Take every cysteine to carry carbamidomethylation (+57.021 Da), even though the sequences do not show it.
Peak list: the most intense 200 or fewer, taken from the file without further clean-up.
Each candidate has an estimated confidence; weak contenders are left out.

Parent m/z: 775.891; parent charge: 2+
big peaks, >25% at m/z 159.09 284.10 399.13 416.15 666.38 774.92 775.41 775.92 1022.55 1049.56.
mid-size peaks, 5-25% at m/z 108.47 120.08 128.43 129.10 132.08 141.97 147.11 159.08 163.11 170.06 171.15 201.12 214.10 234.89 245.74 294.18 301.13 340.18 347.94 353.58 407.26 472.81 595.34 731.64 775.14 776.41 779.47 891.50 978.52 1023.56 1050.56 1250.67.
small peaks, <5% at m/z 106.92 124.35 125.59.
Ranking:
#1 WNDIDQIATSLFK (confidence 99%)
Molecular formula: C71H107N17O22 | Explained intensity: 45% | Bond coverage: 9 of 12 | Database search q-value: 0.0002 | Source protein: DNA primase small subunit (PRI1, P10363) | Residues: 274-286 | Precursor neutral mass: 1549.767 Da | Order not shown by the fragments: W1-N2, D5-Q6, T9-S10
Fragment matches: W immonium (159.09); y9 (1022.55); b2-NH3 (284.10); b3-NH3 (399.13); y6 (666.38); b3 (416.15); y11 (1250.67); b2 (301.13); y7 (779.47); y1 (147.11); y5 (595.34); y2 (294.18); y3 (407.26); F immonium (120.08); y1-H2O (129.10); internal SL (201.12)

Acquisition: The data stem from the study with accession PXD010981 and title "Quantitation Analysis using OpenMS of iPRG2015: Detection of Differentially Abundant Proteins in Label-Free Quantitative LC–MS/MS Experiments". The sample analysed here came from Saccharomyces cerevisiae. Experimental condition: strain: S288c (ATCC 204508); material: tryptic digest of whole cells with spiked-in protein digests; spike-in mixture: sample 1. Proteins were digested with trypsin. The spectra come from Q Exactive, and fragmentation was by HCD.